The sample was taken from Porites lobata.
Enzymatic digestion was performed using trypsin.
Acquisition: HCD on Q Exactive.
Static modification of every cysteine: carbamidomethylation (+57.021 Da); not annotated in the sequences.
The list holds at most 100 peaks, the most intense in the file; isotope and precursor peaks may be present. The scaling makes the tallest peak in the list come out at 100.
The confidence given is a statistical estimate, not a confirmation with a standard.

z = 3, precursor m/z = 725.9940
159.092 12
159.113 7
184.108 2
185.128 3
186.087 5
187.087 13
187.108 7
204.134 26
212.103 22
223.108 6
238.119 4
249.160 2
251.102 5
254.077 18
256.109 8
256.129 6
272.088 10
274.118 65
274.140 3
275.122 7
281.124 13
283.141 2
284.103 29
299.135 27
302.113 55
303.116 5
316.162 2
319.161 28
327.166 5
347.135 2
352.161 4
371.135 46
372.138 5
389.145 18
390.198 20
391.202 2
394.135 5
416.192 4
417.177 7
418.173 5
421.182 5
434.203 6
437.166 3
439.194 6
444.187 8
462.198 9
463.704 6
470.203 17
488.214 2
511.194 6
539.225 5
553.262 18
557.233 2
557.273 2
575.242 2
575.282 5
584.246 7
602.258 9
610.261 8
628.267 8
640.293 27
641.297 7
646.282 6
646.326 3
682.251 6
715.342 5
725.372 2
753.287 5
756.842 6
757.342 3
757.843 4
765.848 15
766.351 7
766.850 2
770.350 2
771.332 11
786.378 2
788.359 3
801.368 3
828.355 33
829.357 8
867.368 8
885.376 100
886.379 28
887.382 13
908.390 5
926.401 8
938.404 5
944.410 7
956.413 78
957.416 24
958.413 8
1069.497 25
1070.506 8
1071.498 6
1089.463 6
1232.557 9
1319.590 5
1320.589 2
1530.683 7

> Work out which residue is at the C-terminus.
K, that is, lysine.

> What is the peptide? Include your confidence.
DWSVSAPNSYLAGGMSYADGK (high, 99%)

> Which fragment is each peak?
885.376 y9, 956.413 y10, 274.118 a2, 302.113 b2, 371.135 b3-H2O, 828.355 y8, 284.103 b2-H2O, 319.161 y3, 886.379 y9 isotope, 640.293 y6, 299.135 int(PNS), 204.134 y2, 1069.497 y11, 957.416 y10 isotope, 212.103 int(PN), 390.198 y4, 553.262 y5, 389.145 b3, 470.203 b4-H2O, 765.848 y15++, 887.382 y9 2nd isotope, 281.124 int(PNS-H2O), 187.087 y4-NH3++, 159.092 Imm-W, 771.332 y7, 462.198 int(PNSY), 1232.557 y12, 958.413 y10 2nd isotope, 926.401 b9-H2O, 829.357 y8 isotope, 628.267 b6-H2O, 1070.506 y11 isotope, 867.368 y9-H2O, 944.410 b9, 275.122 a2 isotope, 766.351 y15++ isotope, 641.297 y6 isotope, 187.108 y2-NH3, 1530.683 y15, 756.842 y15-H2O++, 646.282 b6, 256.129 int(SAP), 1089.463 b10-H2O, 223.108 int(SY-CO), 303.116 b2 isotope, 251.102 int(SY), 575.282 int(PNSYL), 372.138 b3-H2O isotope, 938.404 y10-H2O, 1319.590 y13, 186.087 int(AGG), 238.119 int(SAP-H2O), 757.843 y15-H2O++ 2nd isotope, 757.342 y15-H2O++ isotope, 185.128 int(LA), 437.166 int(SYAD), 801.368 y16++, 274.140 int(SVS), 391.202 y4 isotope, 1320.589 y13 isotope, 557.233 b5-H2O, 766.850 y15++ 2nd isotope, 488.214 b4, 184.108 int(PN-CO), 575.242 b5, 283.141 int(APN)

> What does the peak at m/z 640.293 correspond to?
What appears at m/z 640.293 is y6, namely the last 6 residues (SYADGK), charge 1+.

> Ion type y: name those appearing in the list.
y2, y3, y4, y5, y6, y7, y8, y9, y10, y11, y12, y13, y15 and y16.

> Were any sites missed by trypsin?
No missed sites.

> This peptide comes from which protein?
THD domain-containing protein (PLOB_00044059, A0ABN8SIK4), residues 58 to 78.